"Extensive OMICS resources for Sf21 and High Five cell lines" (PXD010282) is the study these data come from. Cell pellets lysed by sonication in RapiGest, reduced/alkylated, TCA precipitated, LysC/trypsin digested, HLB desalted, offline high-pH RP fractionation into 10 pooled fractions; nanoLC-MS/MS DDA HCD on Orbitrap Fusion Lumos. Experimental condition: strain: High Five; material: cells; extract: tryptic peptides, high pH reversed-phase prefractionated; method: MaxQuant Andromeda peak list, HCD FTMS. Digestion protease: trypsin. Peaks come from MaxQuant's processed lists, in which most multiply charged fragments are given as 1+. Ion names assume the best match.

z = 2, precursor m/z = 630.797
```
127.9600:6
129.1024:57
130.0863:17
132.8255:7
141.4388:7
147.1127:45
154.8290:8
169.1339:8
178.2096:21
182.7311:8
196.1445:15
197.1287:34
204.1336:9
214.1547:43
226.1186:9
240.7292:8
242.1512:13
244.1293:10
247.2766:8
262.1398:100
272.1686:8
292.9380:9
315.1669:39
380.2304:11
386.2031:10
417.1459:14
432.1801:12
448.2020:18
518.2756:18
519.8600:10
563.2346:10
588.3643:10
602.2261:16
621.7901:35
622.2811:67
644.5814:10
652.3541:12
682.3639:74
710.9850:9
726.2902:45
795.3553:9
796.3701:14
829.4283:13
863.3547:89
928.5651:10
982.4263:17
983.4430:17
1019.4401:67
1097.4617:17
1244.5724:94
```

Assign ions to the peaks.
147.1127 is y1; 262.1398 is y2; 448.2020 is y4; 563.2346 is y5; 726.2902 is y6; 863.3547 is y7; 432.1801 is y7^2; 1019.4401 is y9; 242.1512 is b2; 129.1024 is y1-18; 130.0863 is y1-17; 244.1293 is y2-18; 380.2304 is b4-18; 518.2756 is b5-17; 796.3701 is b7-17; 982.4263 is b9-17; 1097.4617 is b10-17; 214.1547 is a2; 621.7901 is p-18^2; 622.2811 is p-17^2

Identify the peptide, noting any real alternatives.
{"QLGVHYDADDK": "confident"}

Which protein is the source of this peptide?
Trans-1,2-dihydrobenzene-1,2-diol dehydrogenase (LOC113502165, A0A7E5WFA4, Trichoplusia ni), residues 325 to 335.

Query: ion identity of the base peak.
The peak at m/z 262.1398 belongs to y2, i.e. the last 2 residues (DK), charge 1+.

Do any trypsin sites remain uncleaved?
None were missed.